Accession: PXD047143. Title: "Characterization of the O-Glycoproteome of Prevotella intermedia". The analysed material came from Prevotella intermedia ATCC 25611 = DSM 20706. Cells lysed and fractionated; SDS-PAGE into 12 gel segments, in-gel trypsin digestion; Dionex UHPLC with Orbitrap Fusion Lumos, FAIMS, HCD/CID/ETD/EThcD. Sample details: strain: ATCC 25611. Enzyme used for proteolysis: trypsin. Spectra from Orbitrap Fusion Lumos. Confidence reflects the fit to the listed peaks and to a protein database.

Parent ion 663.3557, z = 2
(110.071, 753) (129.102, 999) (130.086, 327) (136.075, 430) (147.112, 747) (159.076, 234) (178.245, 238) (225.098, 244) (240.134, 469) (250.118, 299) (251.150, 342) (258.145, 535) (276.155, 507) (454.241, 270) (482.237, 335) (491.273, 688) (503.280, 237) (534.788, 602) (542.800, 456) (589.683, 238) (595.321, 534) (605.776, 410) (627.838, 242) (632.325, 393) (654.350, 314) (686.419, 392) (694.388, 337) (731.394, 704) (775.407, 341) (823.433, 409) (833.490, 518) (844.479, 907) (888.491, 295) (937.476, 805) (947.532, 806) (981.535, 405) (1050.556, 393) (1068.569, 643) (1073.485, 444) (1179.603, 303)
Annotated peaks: 147.11 -> y1 +K, 276.16 -> y2 +E, 503.28 -> y4 +NI, 632.33 -> y5 +E, 731.39 -> y6 +V, 844.48 -> y7 +L, 981.54 -> y8 +H, 491.27 -> y8++, 1068.57 -> y9 +S, 534.79 -> y9++, 627.84 -> y11++ +SV, 159.08 -> b2 +AS, 258.15 -> b3 +V, 482.24 -> b5 +SH, 595.32 -> b6 +L, 694.39 -> b7 +V, 823.43 -> b8 +E, 937.48 -> b9 +N, 1050.56 -> b10 +I, 1179.60 -> b11 +E, 129.10 -> y1-H2O, 130.09 -> y1-NH3, 240.13 -> b3-H2O, 454.24 -> a5, 654.35 -> p-H2O++, 225.10 -> internal-SH, 251.15 -> internal-HL, 110.07 -> Imm-H
Likeliest peptide: ASVSHLVENIEK
Posterior probability: 99%
Formula: C57H96N16O20 | Calculated mass: 1324.6987 Da | Error: -1.4 ppm | Matched intensity: 74%